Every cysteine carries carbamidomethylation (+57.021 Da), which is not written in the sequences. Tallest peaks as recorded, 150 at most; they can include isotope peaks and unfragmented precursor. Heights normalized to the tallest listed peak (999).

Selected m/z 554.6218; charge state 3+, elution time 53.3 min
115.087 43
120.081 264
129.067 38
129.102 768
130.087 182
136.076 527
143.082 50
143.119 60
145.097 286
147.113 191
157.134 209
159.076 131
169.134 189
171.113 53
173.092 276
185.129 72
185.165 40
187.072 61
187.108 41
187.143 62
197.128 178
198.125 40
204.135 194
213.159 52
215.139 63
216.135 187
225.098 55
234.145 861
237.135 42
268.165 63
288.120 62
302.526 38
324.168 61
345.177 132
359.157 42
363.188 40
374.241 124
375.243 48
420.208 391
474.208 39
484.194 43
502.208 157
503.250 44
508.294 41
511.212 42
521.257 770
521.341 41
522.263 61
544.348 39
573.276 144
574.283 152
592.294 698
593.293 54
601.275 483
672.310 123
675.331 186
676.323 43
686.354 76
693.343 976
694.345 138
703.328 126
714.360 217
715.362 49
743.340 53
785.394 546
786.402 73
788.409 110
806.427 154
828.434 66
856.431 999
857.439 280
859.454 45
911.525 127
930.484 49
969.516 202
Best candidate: GGYSHVIAALTATGESK, probability 99%
Elemental formula: C72H116N20O25; Theoretical neutral mass: 1660.8420 Da; Cleavages seen: 12 of 16; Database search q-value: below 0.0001; Observed mass: 1660.844 Da; Order not fixed by the main ion series: G1-H5
Matched peaks: [(147.113, "y1"), (234.145, "y2"), (363.188, "y3"), (420.208, "y4"), (521.257, "y5"), (592.294, "y6"), (693.343, "y7"), (806.427, "y8"), (502.208, "b5"), (601.275, "b6"), (714.360, "b7"), (785.394, "b8"), (856.431, "b9"), (969.516, "b10"), (129.102, "y1-H2O"), (130.087, "y1-NH3"), (216.135, "y2-H2O"), (345.177, "y3-H2O"), (173.092, "y3-H2O++"), (503.250, "y5-H2O"), (574.283, "y6-H2O"), (675.331, "y7-H2O"), (788.409, "y8-H2O"), (859.454, "y9-H2O"), (930.484, "y10-H2O"), (484.194, "b5-H2O"), (474.208, "a5"), (573.276, "a6"), (828.434, "a9"), (115.087, "int AA-CO"), (143.082, "int AA"), (157.134, "int IA-CO"), (159.076, "int TG"), (185.129, "int IA"), (185.165, "int VI-CO"), (187.072, "int GE"), (187.143, "int LT-CO"), (197.128, "int LT-H2O"), (213.159, "int VI"), (215.139, "int LT"), (225.098, "int SH"), (237.135, "int HV"), (288.120, "int TGE"), (324.168, "int SHV"), (359.157, "int ATGE"), (136.076, "Y immonium"), (522.263, "y5 iso1"), (593.293, "y6 iso1"), (694.345, "y7 iso1"), (715.362, "b7 iso1"), (786.402, "b8 iso1"), (857.439, "b9 iso1")]

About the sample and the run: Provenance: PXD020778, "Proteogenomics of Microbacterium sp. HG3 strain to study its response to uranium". Taxonomy: Microbacterium sp. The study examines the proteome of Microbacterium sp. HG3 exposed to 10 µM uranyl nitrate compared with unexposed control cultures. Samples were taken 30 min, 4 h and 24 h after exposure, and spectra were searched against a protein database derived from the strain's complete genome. Conditions of this sample: strain: HG3. Enzyme: trypsin. Acquisition was done on Q Exactive HF.